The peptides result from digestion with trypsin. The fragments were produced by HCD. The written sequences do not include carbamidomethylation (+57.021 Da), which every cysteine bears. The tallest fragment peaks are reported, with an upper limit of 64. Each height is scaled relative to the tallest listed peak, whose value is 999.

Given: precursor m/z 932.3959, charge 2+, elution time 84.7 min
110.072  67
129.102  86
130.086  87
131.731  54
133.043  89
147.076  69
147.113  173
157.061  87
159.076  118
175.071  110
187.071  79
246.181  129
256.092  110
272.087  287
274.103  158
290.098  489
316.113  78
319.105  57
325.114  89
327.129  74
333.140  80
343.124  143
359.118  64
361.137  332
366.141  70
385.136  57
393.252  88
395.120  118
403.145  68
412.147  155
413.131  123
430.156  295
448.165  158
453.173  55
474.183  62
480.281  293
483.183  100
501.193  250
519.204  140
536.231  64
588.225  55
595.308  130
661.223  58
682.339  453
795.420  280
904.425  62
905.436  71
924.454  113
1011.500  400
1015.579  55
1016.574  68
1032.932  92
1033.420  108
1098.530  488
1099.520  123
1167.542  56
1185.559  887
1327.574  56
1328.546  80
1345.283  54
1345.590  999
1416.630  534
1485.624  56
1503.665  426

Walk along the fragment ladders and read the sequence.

The precursor has m/z 932.3959 and charge 2+, which gives a neutral mass of 1862.777 Da.

y ladder (C-terminus first), start = water + proton (19.018):
y1 147.113: +128.095 = K
y2 246.181: +99.068 = V
y3 393.252: +147.071 = F
y4 480.281: +87.029 = S
y5 595.308: +115.027 = D
y6 682.339: +87.031 = S
y7 795.420: +113.081 = L/I
y9 1011.500: +216.080 = a gap that could be D + T, or E + S
y10 1098.530: +87.030 = S
y11 1185.559: +87.029 = S
y12 1345.590: +160.031 = C(+57.02)
y13 1416.630: +71.040 = A
y14 1503.665: +87.035 = S
From the last y ion to the whole peptide (MH+): 360.12 = a gap that this step does not resolve

The b series is read from the N-terminus and starts from a proton (1.007):
b2 175.071: +174.064 = tentatively S + S
b3 290.098: +115.027 = D
b4 361.137: +71.039 = A
b5 448.165: +87.028 = S
b6 519.204: +71.039 = A

What the steps support is <174.064>DASACSS<216.080>LSDSFVK; they leave the rest open. Read L as L or I.

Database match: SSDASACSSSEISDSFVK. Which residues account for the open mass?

SS weighs 174.064, for the gap of 174.064.
SE weighs 216.075, for the gap of 216.080.
Its calculated mass is 1862.784 Da, and the precursor gives 1862.777.

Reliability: 0.99
Fragment annotation:
- 129.102: y(1)-H2O
- 130.086: y(1)-NH3
- 133.043: immonium C(cam)
- 147.076: a(2)
- 147.113: y(1)
- 157.061: b(2)-H2O
- 159.076: int. AS
- 175.071: b(2)
- 187.071: int. DA
- 246.181: y(2)
- 256.092: int. SDA-H2O
- 272.087: b(3)-H2O
- 274.103: int. SDA
- 290.098: b(3)
- 319.105: int. SAC
- 333.140: a(4)
- 343.124: b(4)-H2O
- 361.137: b(4)
- 393.252: y(3)
- 430.156: b(5)-H2O
- 448.165: b(5)
- 480.281: y(4)
- 501.193: b(6)-H2O
- 519.204: b(6)
- 595.308: y(5)
- 661.223: b(7)-H2O
- 682.339: y(6)
- 795.420: y(7)
- 1011.500: y(9)
- 1098.530: y(10)
- 1167.542: y(11)-H2O
- 1185.559: y(11)
- 1327.574: y(12)-H2O
- 1345.590: y(12)
- 1416.630: y(13)
- 1503.665: y(14)